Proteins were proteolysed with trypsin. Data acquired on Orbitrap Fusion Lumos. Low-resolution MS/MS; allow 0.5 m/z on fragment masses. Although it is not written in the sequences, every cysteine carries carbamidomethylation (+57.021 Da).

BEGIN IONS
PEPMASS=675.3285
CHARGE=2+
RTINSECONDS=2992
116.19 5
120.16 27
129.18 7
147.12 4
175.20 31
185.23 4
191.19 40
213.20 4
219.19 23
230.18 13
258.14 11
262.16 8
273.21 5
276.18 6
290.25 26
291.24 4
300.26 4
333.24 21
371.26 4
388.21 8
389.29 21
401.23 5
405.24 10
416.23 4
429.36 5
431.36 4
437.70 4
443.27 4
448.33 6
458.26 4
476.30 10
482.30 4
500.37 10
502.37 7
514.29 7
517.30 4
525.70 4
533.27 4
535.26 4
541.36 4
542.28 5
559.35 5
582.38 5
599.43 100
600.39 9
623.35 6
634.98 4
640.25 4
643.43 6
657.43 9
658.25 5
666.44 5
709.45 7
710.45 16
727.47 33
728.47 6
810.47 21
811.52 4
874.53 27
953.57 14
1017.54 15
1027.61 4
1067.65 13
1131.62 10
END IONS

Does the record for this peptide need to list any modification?
Yes, specifically methylation on E4 and oxidation on M5.

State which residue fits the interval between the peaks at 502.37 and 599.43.
The interval measures 97.06 and matches proline (P), residue mass 97.05.

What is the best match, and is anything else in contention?
AFNE[+14.0157]M[+15.9949]QPIVDR [strong, 90%]

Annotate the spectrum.
175.20: y(1) +R; 290.25: y(2) +D; 389.29: y(3) +V; 502.37: y(4) +I; 599.43: y(5) +P; 300.26: y(5)^2; 727.47: y(6) +Q; 874.53: y(7) +M[+15.9949]; 1017.54: y(8) +E[+14.0157]; 1131.62: y(9) +N; 219.19: b(2) +AF; 333.24: b(3) +N; 476.30: b(4) +E[+14.0157]; 623.35: b(5) +M[+15.9949]; 273.21: y(2)-NH3; 371.26: y(3)-H2O; 582.38: y(5)-NH3; 709.45: y(6)-H2O; 710.45: y(6)-NH3; 500.37: y(8)-H2O^2; 458.26: b(4)-H2O; 191.19: a(2); 448.33: a(4); 666.44: precursor-H2O^2; 120.16: Imm-F; 600.39: y(5) isotope; 728.47: y(6) isotope

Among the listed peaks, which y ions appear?
y1, y2, y3, y4, y5, y6, y7, y8 and y9.

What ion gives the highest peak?
m/z 599.43 is labelled y(5), which refers to the last 5 residues (PIVDR), charge 1+.